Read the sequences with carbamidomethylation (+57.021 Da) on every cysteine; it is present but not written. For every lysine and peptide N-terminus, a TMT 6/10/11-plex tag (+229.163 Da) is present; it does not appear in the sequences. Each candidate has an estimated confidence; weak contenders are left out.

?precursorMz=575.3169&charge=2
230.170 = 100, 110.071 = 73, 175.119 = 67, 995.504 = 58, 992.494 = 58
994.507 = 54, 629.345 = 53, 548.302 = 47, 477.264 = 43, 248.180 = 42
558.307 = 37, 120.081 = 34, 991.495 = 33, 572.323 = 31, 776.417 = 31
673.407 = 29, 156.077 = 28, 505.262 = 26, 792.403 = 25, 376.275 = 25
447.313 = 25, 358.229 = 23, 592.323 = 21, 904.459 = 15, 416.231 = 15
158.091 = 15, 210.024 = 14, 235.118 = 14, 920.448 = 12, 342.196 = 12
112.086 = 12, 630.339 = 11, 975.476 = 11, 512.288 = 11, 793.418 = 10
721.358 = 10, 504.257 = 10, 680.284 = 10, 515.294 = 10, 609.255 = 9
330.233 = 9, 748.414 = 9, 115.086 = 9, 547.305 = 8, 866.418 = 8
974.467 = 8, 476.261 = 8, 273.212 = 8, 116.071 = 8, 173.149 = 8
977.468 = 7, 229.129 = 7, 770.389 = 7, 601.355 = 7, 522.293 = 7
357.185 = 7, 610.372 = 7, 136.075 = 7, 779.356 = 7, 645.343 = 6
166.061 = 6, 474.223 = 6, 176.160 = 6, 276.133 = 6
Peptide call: QAEAFQAR (0.99)
Precursor error: +4.5 ppm
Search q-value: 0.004
Species: Homo sapiens
Order not shown by the fragments: none
Matched peaks:
- 112.086: imm. R-NH3
- 120.081: imm. F
- 158.091: y1-NH3
- 175.119: y1
- 229.129: y2-NH3
- 230.170: intact tag
- 330.233: a1
- 357.185: y3-NH3
- 358.229: b1
- 504.257: y4-NH3
- 558.307: b3
- 592.323: y5
- 601.355: a4
- 629.345: b4
- 721.358: y6
- 748.414: a5
- 776.417: b5
- 792.403: y7
- 904.459: b6

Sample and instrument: Sample from Homo sapiens. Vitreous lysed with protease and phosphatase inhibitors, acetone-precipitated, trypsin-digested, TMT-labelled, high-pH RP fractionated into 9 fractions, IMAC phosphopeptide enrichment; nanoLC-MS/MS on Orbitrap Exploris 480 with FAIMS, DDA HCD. Sample details: material: vitreous humor. Proteins were cut into peptides with trypsin. Acquisition: HCD on Orbitrap Exploris 480.